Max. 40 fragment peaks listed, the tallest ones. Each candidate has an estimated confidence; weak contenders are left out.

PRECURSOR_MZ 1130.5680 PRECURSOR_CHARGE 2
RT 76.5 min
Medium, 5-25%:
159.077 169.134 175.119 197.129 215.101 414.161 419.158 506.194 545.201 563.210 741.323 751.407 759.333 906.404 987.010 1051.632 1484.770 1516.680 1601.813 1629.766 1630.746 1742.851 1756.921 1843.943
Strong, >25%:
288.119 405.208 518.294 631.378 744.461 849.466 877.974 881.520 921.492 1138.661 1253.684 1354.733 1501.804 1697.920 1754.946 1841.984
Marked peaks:
405.21	y3
518.29	y4
631.38	y5
744.46	y6
881.52	y7
1051.63	y9
1138.66	y10
1253.68	y11
1354.73	y12
1501.80	y13
751.41	y13^2
1697.92	y15
849.47	y15^2
1754.95	y16
877.97	y16^2
1841.98	y17
921.49	y17^2
987.01	y18^2
159.08	b2
288.12	b3
419.16	b4
506.19	b5
563.21	b6
759.33	b8
906.40	b9
1516.68	b15
1629.77	b16
1742.85	b17
1484.77	y13-NH3
545.20	b6-H2O
741.32	b8-H2O
169.13	internal-PV-CO
197.13	internal-PV
Shortlist:
- TGEMSGPVFTDSGIHIILRTE | high, 99%
Modified residues: none; Molecular formula: C98H158N26O33S; Share of listed intensity explained: 92%; Source protein: Peptidyl-prolyl cis-trans isomerase NIMA-interacting 1 (Pin1, Q9QUR7); Species: Mus musculus; Measured neutral mass: 2259.121 Da; Order not shown by the fragments: T1-G2, P7-V8, G13-I14, R19-E21

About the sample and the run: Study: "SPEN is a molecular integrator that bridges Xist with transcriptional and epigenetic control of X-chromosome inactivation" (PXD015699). Sample origin: Mus musculus. Sample details: material: nuclear extract; extract: GFP-trap immunoprecipitate. The proteins underwent trypsin digestion. Instrument: Q Exactive HF-X; fragmentation: HCD.